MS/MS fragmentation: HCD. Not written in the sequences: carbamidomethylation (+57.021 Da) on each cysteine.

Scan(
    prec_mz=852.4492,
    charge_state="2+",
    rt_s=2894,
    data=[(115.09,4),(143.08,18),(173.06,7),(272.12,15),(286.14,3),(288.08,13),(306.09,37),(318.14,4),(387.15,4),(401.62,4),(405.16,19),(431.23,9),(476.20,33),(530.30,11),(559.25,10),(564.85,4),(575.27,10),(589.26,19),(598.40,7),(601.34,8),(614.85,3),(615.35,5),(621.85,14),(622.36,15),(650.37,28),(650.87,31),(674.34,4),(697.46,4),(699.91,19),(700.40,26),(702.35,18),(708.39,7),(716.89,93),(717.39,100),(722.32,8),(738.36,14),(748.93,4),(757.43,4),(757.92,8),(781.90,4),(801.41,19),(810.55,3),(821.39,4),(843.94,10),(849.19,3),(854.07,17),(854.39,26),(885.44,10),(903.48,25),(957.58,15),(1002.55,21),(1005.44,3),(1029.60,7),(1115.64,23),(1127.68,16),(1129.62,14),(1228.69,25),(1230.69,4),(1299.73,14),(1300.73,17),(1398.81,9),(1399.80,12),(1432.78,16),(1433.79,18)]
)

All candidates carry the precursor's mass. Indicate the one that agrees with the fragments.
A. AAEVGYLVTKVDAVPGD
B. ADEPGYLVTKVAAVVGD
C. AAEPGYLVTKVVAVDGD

Answer: C
Matched ions (b and y): 5 for A, 1 for B and 23 for C.

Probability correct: 99%
What each peak is: 717.39 (y14++ isotope) | 716.89 (y14++) | 306.09 (y3) | 476.20 (y5) | 650.87 (b13++ isotope) | 650.37 (b13++) | 700.40 (b14++ isotope) | 1228.69 (b12) | 903.48 (y9) | 1115.64 (y11) | 1002.55 (y10) | 589.26 (b6) | 699.91 (b14++) | 801.41 (b8) | 405.16 (y4) | 1433.79 (y14 isotope) | 143.08 (b2) | 702.35 (b7) | 1300.73 (b13 isotope) | 1432.78 (y14) | 272.12 (b3) | 1299.73 (b13) | 1129.62 (b11) | 288.08 (y3-H2O) | 530.30 (int PGYLV) | 843.94 (parent-NH3++) | 575.27 (y6) | 431.23 (int PGYL) | 1398.81 (b14) | 708.39 (y14-NH3++) | 173.06 (y2-H2O) | 615.35 (b12++ isotope) | 757.43 (b15++) | 387.15 (y4-H2O) | 674.34 (y7) | 318.14 (int PGY) | 115.09 (a2) | 614.85 (b12++) | 286.14 (int AVD)